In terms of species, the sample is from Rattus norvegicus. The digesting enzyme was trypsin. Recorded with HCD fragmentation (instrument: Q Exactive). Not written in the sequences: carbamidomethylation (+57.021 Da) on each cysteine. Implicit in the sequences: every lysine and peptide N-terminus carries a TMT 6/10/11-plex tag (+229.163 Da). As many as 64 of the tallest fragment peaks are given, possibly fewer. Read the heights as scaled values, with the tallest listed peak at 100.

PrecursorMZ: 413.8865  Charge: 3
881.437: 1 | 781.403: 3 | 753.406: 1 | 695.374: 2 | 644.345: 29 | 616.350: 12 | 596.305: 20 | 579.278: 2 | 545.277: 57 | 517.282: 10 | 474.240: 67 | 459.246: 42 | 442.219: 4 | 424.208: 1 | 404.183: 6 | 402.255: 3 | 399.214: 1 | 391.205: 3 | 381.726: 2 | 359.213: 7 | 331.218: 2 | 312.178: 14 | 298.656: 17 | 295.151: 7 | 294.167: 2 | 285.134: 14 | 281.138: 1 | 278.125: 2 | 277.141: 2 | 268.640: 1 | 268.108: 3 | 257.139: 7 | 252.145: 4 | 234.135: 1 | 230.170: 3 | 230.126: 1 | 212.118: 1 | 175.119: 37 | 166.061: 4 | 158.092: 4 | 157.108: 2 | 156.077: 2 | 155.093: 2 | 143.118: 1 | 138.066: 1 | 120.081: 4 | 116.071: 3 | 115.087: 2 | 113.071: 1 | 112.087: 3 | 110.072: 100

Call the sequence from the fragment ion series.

Neutral precursor mass: 1238.638 Da, from m/z 413.8865 at charge 3+.

y series, reading in from the C-terminus, initial value water plus a proton (19.018):
y1 175.119: +156.101 = R
y2 312.178: +137.059 = H
y3 459.246: +147.068 = F
y4 596.305: +137.059 = H
y5 695.374: +99.069 = V
y 881.437: +186.063 = a gap that could be W, or A + D, or E + G
Difference between MH+ and the last y ion: 358.21 = E with the terminal +229.16

With a proton (1.007) as the starting point, the b ladder from the N-terminus reads:
b1 359.213: +358.206 = E with the terminal +229.16
b2 474.240: +115.027 = D
b3 545.277: +71.037 = A
b4 644.345: +99.068 = V
b5 781.403: +137.058 = H
Beyond the last b ion, up to the whole peptide (MH+, less water): 440.23 = residues left unassigned

The matching peptide is EDAVHFHR; 1238.636 Da is its calculated mass.

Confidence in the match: almost certain
Fragment annotation:
175.119: y1
312.178: y2
459.246: y3
230.126: y3++
596.305: y4
298.656: y4++
695.374: y5
881.437: y7
359.213: b1
474.240: b2
545.277: b3
644.345: b4
781.403: b5
391.205: b5++
157.108: y1-H2O
158.092: y1-NH3
294.167: y2-H2O
295.151: y2-NH3
442.219: y3-NH3
579.278: y4-NH3
331.218: a1
517.282: a3
616.350: a4
753.406: a5
257.139: internal HF-CO
285.134: internal HF
110.072: imm H
112.087: imm R-NH3
120.081: imm F
230.170: intact tag